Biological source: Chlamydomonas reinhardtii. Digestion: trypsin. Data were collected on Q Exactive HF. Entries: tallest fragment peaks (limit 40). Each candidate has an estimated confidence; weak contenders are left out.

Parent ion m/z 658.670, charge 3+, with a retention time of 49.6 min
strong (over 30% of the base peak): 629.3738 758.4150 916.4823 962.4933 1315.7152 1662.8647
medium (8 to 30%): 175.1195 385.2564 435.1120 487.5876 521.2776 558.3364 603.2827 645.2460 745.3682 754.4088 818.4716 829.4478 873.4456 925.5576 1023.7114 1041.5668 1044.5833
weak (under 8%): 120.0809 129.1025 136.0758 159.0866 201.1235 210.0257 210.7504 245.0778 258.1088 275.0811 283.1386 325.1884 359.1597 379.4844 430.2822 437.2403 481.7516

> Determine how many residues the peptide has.
19 residues in total.

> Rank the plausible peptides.
DEMKVPSSALSAEAQAALR (0.99)

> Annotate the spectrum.
175.1195 (y1); 245.0778 (b2); 359.1597 (internal SAEA); 430.2822 (y4); 558.3364 (y5); 603.2827 (b5); 629.3738 (y6); 758.4150 (y7); 829.4478 (y8); 916.4823 (y9)

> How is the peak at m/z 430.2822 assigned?
The peak at m/z 430.2822 is assigned to y4, which represents the last 4 residues (AALR), charge 1+.